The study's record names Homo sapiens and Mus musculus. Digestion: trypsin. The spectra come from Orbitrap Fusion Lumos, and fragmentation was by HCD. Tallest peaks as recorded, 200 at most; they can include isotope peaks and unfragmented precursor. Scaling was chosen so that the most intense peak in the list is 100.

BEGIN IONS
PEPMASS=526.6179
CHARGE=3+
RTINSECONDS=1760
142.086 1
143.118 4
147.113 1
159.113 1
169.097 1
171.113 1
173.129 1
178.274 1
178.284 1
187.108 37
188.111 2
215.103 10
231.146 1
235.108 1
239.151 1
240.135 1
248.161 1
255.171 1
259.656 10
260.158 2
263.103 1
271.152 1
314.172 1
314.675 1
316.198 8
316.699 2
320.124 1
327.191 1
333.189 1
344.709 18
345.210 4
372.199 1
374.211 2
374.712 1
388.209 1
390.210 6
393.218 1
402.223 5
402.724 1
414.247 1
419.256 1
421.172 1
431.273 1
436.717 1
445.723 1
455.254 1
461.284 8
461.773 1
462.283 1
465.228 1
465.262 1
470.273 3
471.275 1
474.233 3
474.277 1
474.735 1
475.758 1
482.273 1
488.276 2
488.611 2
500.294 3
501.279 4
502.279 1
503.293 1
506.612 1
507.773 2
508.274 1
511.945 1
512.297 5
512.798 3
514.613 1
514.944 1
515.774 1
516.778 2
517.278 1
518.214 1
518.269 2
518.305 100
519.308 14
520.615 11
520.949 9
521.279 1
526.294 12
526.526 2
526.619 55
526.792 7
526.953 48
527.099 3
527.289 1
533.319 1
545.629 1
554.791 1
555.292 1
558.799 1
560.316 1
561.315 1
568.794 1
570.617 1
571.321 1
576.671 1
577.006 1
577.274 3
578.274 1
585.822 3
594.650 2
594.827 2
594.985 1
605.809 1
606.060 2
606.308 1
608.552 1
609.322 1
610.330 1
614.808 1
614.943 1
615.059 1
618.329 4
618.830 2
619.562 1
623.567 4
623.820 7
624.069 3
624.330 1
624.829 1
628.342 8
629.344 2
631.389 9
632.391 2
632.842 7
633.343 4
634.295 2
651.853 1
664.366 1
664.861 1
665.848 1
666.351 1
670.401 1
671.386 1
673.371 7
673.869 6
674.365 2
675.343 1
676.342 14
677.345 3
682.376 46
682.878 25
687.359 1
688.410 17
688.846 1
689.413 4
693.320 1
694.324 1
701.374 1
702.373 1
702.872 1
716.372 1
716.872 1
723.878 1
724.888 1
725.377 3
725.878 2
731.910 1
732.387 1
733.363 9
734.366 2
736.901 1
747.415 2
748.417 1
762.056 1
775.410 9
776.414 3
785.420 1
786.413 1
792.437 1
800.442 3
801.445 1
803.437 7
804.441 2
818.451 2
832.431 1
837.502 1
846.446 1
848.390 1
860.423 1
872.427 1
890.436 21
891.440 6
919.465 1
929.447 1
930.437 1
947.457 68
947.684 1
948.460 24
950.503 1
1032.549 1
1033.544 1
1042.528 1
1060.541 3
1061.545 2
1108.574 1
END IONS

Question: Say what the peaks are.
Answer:
147.113 → y1 +K
248.161 → y2 +T
461.284 → y4 +GR
231.146 → y4++
518.305 → y5 +G
259.656 → y5++
631.389 → y6 +L
316.198 → y6++
688.410 → y7 +G
344.709 → y7++
803.437 → y8 +D
402.223 → y8++
950.503 → y9 +F
475.758 → y9++
1108.574 → y11 +TG
554.791 → y11++
632.842 → y12++ +R
682.376 → y13++ +V
455.254 → y13+++
731.910 → y14++ +V
488.276 → y14+++
215.103 → b2 +DV
314.172 → b3 +V
470.273 → b4 +R
571.321 → b5 +T
628.342 → b6 +G
775.410 → b7 +F
388.209 → b7++
890.436 → b8 +D
445.723 → b8++
947.457 → b9 +G
474.233 → b9++
1060.541 → b10 +L
665.848 → b13++ +GGR
716.372 → b14++ +T
500.294 → y5-H2O
501.279 → y5-NH3
670.401 → y7-H2O
671.386 → y7-NH3
785.420 → y8-H2O
786.413 → y8-NH3
393.218 → y8-H2O++
624.330 → y12-NH3++
673.371 → y13-H2O++
872.427 → b8-H2O
436.717 → b8-H2O++
929.447 → b9-H2O
930.437 → b9-NH3
465.228 → b9-H2O++
1042.528 → b10-H2O
187.108 → a2
747.415 → a7
919.465 → a9
1032.549 → a10
520.615 → precursor-H2O+++
526.619 → precursor+++
143.118 → GL-CO internal
171.113 → GL internal
235.108 → FD-CO internal
263.103 → FD internal
271.152 → GGR internal
320.124 → GFD internal
372.199 → GGRT internal
414.247 → VRTG internal
421.172 → TGFD internal
188.111 → a2 isotope
260.158 → y5++ isotope
316.699 → y6++ isotope
345.210 → y7++ isotope
402.724 → y8++ isotope
462.283 → y4 isotope
471.275 → b4 isotope
474.735 → b9++ isotope
488.611 → y14+++ isotope
502.279 → y5-NH3 isotope
519.308 → y5 isotope
520.949 → precursor-H2O+++ isotope
521.279 → precursor-H2O+++ 2nd isotope
526.953 → precursor+++ isotope
527.289 → precursor+++ 2nd isotope
555.292 → y11++ isotope
624.829 → y12-NH3++ isotope
629.344 → b6 isotope
632.391 → y6 isotope
633.343 → y12++ isotope
666.351 → b13++ isotope
673.869 → y13-H2O++ isotope
674.365 → y13-H2O++ 2nd isotope
682.878 → y13++ isotope
689.413 → y7 isotope
716.872 → b14++ isotope
748.417 → a7 isotope
776.414 → b7 isotope
804.441 → y8 isotope
891.440 → b8 isotope
948.460 → b9 isotope
1033.544 → a10 isotope
1061.545 → b10 isotope

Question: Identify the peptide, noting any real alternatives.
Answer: DVVRTGFDGLGGRTK, probability 99%